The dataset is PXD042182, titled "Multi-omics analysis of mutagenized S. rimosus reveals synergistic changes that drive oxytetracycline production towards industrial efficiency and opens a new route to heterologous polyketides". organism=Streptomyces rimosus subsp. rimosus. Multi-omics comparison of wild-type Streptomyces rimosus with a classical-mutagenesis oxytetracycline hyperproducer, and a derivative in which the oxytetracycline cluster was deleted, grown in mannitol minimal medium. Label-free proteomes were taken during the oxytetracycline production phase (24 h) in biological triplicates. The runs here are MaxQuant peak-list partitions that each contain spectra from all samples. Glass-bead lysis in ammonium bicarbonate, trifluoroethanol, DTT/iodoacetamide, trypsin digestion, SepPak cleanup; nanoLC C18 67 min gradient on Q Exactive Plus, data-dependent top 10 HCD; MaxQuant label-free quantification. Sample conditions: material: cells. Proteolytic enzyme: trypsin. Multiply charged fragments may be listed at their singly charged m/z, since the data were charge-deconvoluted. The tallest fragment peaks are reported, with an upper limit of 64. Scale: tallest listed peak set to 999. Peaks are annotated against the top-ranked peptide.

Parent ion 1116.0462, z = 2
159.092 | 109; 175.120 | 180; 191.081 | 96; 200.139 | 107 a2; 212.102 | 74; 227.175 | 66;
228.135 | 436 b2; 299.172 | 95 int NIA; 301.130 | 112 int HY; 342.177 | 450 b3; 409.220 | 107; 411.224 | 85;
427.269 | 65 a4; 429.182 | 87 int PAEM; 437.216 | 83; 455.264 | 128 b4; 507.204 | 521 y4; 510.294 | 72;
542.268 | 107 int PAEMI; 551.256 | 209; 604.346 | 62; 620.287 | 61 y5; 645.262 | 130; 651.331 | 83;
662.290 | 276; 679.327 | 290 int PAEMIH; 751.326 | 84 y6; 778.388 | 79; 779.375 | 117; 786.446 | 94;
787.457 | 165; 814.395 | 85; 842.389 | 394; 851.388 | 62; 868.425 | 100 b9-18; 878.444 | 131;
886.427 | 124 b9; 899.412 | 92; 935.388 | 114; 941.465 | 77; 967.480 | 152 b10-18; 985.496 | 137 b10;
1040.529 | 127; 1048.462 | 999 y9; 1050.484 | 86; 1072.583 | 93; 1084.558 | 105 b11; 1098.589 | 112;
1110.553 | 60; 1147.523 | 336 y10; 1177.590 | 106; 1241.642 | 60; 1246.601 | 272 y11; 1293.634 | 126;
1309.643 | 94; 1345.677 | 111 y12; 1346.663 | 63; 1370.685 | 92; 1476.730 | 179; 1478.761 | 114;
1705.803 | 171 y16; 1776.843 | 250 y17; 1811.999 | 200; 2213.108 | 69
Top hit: VQNIASDSAVVVPAEMIHYGM (very high)
Modified residues: none
Molecular formula: C97H155N25O31S2
Precursor error: +0.7 ppm
Bonds covered: 11 of 20
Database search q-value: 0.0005
Protein match: 3-oxoacyl-[acyl-carrier-protein] reductase FabG (fabG15, A0ABY3ZCI7)
Stretches of unproven order: V1-Q2, S6-A9, P13-E15, H18-M21